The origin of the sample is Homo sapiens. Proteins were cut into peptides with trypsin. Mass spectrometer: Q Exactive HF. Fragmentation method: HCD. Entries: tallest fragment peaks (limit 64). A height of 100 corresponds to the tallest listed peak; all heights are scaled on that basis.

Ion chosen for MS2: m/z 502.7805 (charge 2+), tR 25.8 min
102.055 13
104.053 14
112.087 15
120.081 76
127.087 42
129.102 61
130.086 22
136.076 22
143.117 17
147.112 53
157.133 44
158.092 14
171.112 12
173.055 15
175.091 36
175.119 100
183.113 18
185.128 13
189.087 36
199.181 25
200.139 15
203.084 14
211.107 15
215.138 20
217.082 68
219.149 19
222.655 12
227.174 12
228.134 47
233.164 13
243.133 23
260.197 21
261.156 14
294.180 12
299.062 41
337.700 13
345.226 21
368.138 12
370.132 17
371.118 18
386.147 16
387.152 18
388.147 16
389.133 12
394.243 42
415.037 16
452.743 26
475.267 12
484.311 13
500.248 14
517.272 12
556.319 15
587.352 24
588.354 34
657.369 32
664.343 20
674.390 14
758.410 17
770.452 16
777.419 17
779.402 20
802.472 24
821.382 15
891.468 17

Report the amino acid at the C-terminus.
K, lysine.

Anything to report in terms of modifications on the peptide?
No, there is none to report.

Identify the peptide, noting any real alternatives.
INLFQQNK (confidence 99%)

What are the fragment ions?
120.081 (imm F), 129.102 (y1-H2O), 147.112 (y1), 228.134 (b2), 130.086 (y1-NH3), 664.343 (y5), 777.419 (y6), 891.468 (y7), 200.139 (a2), 211.107 (b2-NH3), 261.156 (y2), 500.248 (y4-NH3), 517.272 (y4)

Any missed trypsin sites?
None.

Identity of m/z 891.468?
Ion: y7. m/z: 891.468. Corresponds to the last 7 residues (NLFQQNK), charge 1+.

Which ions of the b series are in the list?
b2.